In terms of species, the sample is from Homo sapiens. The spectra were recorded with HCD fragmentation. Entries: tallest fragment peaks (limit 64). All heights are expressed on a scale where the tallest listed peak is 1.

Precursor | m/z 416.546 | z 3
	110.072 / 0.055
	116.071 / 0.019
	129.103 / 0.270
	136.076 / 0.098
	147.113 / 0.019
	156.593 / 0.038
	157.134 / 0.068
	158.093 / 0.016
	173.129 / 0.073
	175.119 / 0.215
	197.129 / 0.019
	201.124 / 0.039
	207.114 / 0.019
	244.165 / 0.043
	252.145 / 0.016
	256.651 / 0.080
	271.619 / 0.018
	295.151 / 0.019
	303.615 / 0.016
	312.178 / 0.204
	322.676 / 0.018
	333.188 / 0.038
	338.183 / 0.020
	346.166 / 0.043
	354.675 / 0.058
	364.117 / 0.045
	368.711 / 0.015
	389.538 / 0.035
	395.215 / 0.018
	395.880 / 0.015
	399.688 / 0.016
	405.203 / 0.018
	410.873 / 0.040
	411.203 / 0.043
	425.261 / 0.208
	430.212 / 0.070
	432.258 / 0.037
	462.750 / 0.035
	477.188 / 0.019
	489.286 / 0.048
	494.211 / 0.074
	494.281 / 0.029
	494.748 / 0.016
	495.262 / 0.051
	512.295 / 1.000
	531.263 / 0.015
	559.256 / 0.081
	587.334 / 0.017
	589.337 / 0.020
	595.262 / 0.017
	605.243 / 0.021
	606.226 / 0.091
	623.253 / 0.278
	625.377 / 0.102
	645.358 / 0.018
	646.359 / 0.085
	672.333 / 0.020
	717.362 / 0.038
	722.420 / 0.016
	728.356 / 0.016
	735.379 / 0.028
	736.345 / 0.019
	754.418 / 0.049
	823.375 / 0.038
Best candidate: KMSM[Oxidation]EISIHR 80%; alternatively KM[Oxidation]SMEISIHR 15%
From protein: Serine/threonine-protein kinase PLK1 (PLK1, P53350); Protein positions: 97-106; Species: Homo sapiens; Measured neutral mass: 1246.616 Da
Fragment annotation under the best match: 110.072 H immonium, 156.593 y2^2+, 158.093 y1-NH3, 173.129 internal IS-CO, 175.119 y1, 201.124 internal IS, 256.651 y4^2+, 295.151 y2-NH3, 303.615 b5-NH3^2+, 312.178 y2, 338.183 internal SIH, 364.117 internal SM[Oxidation]E, 368.711 y6-H2O^2+, 395.215 prec-CH4SO^3+, 410.873 prec-NH3^3+, 425.261 y3, 430.212 b4-CH4SO, 462.750 y8-CH4SO^2+, 477.188 b4-NH3, 494.211 b4, 494.281 y4-H2O, 494.748 y8^2+, 512.295 y4, 559.256 b5-CH4SO, 595.262 a5, 605.243 b5-H2O, 606.226 b5-NH3, 623.253 b5, 625.377 y5, 736.345 b6, 754.418 y6, 823.375 b7